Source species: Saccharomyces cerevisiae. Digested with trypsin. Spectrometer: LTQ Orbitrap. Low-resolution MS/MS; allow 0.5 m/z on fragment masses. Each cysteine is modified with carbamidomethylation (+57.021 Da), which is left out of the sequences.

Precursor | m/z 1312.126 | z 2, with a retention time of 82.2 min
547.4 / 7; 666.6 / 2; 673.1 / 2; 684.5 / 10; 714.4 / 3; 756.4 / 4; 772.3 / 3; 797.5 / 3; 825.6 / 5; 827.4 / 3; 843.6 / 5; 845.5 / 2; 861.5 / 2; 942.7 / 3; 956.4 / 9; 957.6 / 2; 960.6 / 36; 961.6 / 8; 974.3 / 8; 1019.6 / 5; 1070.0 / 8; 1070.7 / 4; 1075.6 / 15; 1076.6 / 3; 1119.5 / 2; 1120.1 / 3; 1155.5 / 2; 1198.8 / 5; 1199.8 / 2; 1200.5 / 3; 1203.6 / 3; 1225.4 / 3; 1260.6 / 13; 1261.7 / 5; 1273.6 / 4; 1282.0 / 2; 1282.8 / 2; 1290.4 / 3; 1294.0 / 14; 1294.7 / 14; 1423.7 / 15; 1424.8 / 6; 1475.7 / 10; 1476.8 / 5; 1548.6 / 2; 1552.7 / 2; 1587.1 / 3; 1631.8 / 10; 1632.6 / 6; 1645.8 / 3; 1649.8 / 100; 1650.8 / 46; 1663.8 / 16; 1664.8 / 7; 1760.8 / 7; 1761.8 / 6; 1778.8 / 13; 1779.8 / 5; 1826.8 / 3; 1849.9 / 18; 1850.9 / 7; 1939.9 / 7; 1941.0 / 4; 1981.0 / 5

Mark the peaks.
547.4 = y5, 684.5 = y6 +H, 797.5 = y7 +I, 960.6 = y8 +Y, 1075.6 = y9 +D, 1203.6 = y10 +K, 1260.6 = y11 +G, 1423.7 = y12 +Y, 1552.7 = y13 +E, 1649.8 = y14 +P, 825.6 = y14^2+, 1778.8 = y15 +E, 1849.9 = y16 +A, 1981.0 = y17 +M, 1019.6 = y18^2+ +G, 1070.0 = y19^2+ +T, 1198.8 = y22^2+ +SAV, 845.5 = b10, 974.3 = b11 +E, 1200.5 = b13 +PE, 1548.6 = b16 +YGK, 1663.8 = b17 +D, 1826.8 = b18 +Y, 1939.9 = b19 +I, 1631.8 = y14-H2O, 1760.8 = y15-H2O, 756.4 = b9-H2O, 827.4 = b10-H2O, 956.4 = b11-H2O, 1645.8 = b17-H2O, 957.6 = b11-H2O isotope, 961.6 = y8 isotope, 1076.6 = y9 isotope, 1261.7 = y11 isotope, 1424.8 = y12 isotope, 1632.6 = y14-H2O isotope, 1650.8 = y14 isotope, 1664.8 = b17 isotope, 1779.8 = y15 isotope, 1850.9 = y16 isotope, 1941.0 = b19 isotope

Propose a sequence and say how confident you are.
GGISAVTGMAEPEYGKDYIHSVADR 0.99

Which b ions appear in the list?
b10, b11, b13, b16, b17, b18 and b19.

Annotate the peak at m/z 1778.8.
You are looking at y15 at m/z 1778.8, which corresponds to the last 15 residues (EPEYGKDYIHSVADR), charge 1+.

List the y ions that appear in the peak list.
y5, y6, y7, y8, y9, y10, y11, y12, y13, y14, y15, y16, y17, y18, y19 and y22.

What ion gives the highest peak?
mz=1649.8; ion=y14; description=the last 14 residues (PEYGKDYIHSVADR), charge 1+